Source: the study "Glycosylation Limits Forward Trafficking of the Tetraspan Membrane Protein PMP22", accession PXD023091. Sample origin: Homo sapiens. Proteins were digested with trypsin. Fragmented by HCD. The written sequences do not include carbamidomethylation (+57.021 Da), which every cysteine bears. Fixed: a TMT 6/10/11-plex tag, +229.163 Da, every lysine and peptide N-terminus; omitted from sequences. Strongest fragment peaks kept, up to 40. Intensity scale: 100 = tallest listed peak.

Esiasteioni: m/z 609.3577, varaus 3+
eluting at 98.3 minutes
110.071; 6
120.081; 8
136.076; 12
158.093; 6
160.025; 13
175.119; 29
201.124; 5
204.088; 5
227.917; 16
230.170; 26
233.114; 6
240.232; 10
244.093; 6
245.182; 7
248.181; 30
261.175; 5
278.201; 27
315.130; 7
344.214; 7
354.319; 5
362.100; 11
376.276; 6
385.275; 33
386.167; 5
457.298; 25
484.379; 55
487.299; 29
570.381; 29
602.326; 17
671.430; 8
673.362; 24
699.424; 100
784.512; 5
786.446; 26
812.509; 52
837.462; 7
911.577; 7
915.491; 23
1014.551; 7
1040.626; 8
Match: NLLELVELADQALR (very high)
Explained intensity: 62%; Source protein: Rotatin (RTTN, Q86VV8); Neutral mass: 1825.051 Da; Order taken from the database: Q11-L13
Interpreted peaks: y1+ 175.119, y4+ 487.299, y5+ 602.326, y6+ 673.362, y7+ 786.446, y8+ 915.491, y9+ 1014.551, b1+ 344.214, b2+ 457.298, b3+ 570.381, b4+ 699.424, b5+ 812.509, b6+ 911.577, b7+ 1040.626, y1-NH3+ 158.093, a4+ 671.430, a5+ 784.512, internal DQ 244.093, internal ADQ 315.130, internal ADQA 386.167, intact tag 230.170